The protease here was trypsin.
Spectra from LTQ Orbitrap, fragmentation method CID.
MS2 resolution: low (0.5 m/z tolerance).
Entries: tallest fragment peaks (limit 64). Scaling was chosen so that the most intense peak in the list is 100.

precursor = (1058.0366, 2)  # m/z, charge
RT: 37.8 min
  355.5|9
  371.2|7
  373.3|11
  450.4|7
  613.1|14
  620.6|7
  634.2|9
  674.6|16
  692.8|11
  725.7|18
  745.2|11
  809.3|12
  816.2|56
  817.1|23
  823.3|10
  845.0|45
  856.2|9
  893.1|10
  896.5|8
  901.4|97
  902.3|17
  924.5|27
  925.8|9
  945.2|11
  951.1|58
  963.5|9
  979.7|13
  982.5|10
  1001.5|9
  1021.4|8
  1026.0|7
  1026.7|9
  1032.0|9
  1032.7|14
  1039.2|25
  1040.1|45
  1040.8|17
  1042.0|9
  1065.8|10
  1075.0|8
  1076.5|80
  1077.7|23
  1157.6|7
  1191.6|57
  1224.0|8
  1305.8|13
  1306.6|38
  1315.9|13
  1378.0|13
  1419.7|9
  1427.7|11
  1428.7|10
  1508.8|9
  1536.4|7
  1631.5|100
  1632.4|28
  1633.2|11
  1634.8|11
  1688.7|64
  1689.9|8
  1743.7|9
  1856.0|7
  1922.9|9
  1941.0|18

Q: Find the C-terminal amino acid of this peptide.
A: Arginine [R].

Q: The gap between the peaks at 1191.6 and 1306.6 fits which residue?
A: The separation is 115.0, consistent with aspartate (D) at residue mass 115.0.

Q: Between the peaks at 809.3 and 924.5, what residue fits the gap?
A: The separation is 115.2, consistent with aspartate (D) at residue mass 115.0.

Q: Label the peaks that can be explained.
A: 373.3 y3 +VVR | 745.2 y7 | 1076.5 y10 +PSF | 1191.6 y11 +D | 1306.6 y12 +D | 1419.7 y13 +I | 1631.5 y15 +PD | 816.2 y15²⁺ | 1688.7 y16 +G | 845.0 y16²⁺ | 901.4 y17²⁺ +I | 951.1 y18²⁺ +V | 1001.5 y19²⁺ +T | 809.3 b8 | 924.5 b9 +D | 1941.0 b19 | 1021.4 b10-H2O | 1922.9 b19-H2O | 896.5 a9 | 1632.4 y15 iso1 | 1689.9 y16 iso1

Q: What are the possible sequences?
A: ITVIGPDIDDPSFADADVVR, probability 0.99